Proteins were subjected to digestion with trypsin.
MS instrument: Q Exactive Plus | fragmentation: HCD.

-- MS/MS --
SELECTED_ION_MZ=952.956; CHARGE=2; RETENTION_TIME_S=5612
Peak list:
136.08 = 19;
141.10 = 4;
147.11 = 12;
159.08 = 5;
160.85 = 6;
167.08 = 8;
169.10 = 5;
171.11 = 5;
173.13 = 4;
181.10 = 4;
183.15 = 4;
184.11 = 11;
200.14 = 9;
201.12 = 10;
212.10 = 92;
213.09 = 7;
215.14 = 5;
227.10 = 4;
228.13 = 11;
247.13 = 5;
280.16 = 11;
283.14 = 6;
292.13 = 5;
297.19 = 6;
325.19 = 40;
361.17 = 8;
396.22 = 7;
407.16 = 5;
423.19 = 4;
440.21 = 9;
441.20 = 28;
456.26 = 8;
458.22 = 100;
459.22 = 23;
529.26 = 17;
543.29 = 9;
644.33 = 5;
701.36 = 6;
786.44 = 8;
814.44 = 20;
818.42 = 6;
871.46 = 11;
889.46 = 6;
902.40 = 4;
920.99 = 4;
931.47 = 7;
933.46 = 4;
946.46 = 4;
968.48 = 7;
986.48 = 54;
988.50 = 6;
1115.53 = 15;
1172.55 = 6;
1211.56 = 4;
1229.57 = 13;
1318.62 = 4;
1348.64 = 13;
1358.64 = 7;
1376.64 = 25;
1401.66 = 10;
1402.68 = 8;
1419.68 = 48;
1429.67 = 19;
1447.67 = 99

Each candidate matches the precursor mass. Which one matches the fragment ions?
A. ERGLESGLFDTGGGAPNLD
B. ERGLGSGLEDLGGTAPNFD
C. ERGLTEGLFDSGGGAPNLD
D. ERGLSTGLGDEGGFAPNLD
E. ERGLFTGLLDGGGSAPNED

Option D, ERGLSTGLGDEGGFAPNLD. b and y ions matched: 7 for A, 1 for B, 8 for C, 16 for D and 1 for E.

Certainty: 0.99
Peak annotations: int AP-CO at 141.10, int TG at 159.08, int AP at 169.10, int GL at 171.11, int LS-CO at 173.13, int PN-CO at 184.11, int NL-CO at 200.14, int LS at 201.12, int PN at 212.10, int NL at 228.13, y2 at 247.13, int APN at 283.14, int PNL at 325.19, y3 at 361.17, int APNL at 396.22, y4-H2O at 440.21, y4-NH3 at 441.20, b4 at 456.26, y4 at 458.22, y5 at 529.26, b5 at 543.29, b6 at 644.33, b7 at 701.36, a8 at 786.44, b8 at 814.44, b9 at 871.46, y9-NH3 at 902.40, b10-H2O at 968.48, b10 at 986.48, b11 at 1115.53, b12 at 1172.55, b13-H2O at 1211.56, b13 at 1229.57, a14 at 1348.64, b14-H2O at 1358.64, b14 at 1376.64, a15 at 1419.68, b15-H2O at 1429.67, b15 at 1447.67